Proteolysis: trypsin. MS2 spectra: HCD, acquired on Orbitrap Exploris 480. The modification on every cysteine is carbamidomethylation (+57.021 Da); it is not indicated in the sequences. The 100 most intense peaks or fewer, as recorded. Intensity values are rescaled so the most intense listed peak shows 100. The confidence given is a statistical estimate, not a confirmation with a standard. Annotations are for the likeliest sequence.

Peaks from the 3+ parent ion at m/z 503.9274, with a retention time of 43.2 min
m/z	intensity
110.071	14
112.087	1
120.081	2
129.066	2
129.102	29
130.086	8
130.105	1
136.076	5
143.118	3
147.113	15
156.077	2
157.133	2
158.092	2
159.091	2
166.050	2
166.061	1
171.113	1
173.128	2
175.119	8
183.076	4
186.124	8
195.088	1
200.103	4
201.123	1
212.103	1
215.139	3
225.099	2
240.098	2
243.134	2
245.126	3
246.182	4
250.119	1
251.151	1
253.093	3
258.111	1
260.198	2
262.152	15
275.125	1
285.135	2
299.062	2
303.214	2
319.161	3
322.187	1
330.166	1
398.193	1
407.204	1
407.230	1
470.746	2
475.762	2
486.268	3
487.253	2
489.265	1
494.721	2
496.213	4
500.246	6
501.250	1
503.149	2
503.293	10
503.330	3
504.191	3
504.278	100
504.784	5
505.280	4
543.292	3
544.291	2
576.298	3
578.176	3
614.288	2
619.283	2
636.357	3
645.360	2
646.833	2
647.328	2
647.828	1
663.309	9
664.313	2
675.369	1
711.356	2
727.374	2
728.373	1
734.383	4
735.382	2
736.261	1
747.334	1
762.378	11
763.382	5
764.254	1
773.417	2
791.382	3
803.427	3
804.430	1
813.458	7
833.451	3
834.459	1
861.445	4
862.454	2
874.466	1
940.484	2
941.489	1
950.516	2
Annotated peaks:
ion	m/z
y3	319.161
y5	489.265
y6	576.298
y7	675.369
y9	803.427
y10	940.484
y10^2	470.746
b2	200.103
y13-H2O^2	646.833
y13-NH3^2	647.328
y14-NH3^2	711.356
b2-NH3	183.076
b7-NH3	747.334
imm(H)	110.071
y13-NH3^2 iso1	647.828
y9 iso1	804.430
y10 iso1	941.489
Assignment: AQQEIHGAVSGLGKD
ID confidence: high
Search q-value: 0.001
Specificity: one end was not made by the enzyme
Order taken from the database: A1-Q2, Q3-I5, G7-A8, G11-L12, G13-D15